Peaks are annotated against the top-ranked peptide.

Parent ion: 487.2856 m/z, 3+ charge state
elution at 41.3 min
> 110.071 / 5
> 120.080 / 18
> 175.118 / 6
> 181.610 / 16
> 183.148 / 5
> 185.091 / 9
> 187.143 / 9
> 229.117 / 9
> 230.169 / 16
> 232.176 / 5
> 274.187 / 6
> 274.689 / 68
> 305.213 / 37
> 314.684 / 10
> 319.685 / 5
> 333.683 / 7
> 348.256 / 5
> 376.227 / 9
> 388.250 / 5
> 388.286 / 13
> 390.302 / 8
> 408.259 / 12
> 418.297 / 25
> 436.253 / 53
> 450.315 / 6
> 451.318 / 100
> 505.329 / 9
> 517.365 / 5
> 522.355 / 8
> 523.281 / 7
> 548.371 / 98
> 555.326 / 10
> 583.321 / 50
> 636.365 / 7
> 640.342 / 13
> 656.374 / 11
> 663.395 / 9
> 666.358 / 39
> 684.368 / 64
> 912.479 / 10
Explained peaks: 451.318 [y1 +K(tmtpro)], 548.371 [y2 +P], 274.689 [y2^2+], 663.395 [y3 +D], 436.253 [b1 +(tmtpro)-M], 583.321 [b2 +F], 684.368 [b3 +T], 912.479 [b5 +ID], 666.358 [b3-H2O], 408.259 [a1], 555.326 [a2], 656.374 [a3], 229.117 [internal ID], 120.080 [immonium F], 305.213 [intact tag]
Shortlist:
1. (tmtpro)-MFTIDPK(tmtpro) - firm, 99%
Chemical formula: C55[13C]14H112N10[15N]4O17S | Matched intensity: 73% | Cleavages seen: 6 of 6 | Source protein: Microtubule-associated protein 2 (MAP2, P11137) | Protein positions: 659-665 | Species: Homo sapiens | Residues the ladder does not order: none

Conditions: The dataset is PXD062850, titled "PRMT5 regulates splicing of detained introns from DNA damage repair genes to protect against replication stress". The sample comes from Homo sapiens. The sample: material: Merkel cell carcinoma cells. Proteolytic enzyme: trypsin. MS/MS on Orbitrap Eclipse, fragmentation by HCD.